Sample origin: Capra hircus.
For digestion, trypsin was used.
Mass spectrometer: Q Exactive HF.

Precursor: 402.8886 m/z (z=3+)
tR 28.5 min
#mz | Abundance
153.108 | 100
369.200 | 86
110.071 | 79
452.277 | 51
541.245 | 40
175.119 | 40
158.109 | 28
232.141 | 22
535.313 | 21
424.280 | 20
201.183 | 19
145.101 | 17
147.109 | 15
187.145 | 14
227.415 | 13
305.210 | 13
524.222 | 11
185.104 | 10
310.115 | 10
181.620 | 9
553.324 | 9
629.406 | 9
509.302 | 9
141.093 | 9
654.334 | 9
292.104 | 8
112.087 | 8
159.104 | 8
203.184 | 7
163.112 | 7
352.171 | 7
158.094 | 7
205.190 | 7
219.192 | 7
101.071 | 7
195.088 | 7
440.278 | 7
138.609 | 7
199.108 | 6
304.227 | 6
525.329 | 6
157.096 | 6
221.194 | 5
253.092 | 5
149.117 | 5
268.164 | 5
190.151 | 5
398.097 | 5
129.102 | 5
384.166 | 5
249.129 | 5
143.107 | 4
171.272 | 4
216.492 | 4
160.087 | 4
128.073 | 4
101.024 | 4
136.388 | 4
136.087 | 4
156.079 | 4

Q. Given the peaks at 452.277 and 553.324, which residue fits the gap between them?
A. A gap of 101.047 fits threonine (T), residue mass 101.048.

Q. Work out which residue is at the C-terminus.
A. Arginine (R)

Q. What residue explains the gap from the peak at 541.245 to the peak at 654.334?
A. Observed 113.089, residue mass 113.084, matched to leucine or isoleucine (L/I).

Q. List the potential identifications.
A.
1) [iTRAQ8plex]-FTIGDHGR - 98%

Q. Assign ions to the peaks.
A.
  110.07 H immonium
  112.09 R-NH3 immonium
  158.09 y1-NH3
  175.12 y1
  185.10 y3(2+)
  195.09 HG internal
  232.14 y2
  253.09 DH internal
  310.12 GDH internal
  352.17 y3-NH3
  369.20 y3
  424.28 a1
  452.28 b1
  524.22 y5-NH3
  525.33 a2
  535.31 b2-H2O
  541.25 y5
  553.32 b2
  654.33 y6

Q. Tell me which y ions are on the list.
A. y1, y2, y3, y5 and y6.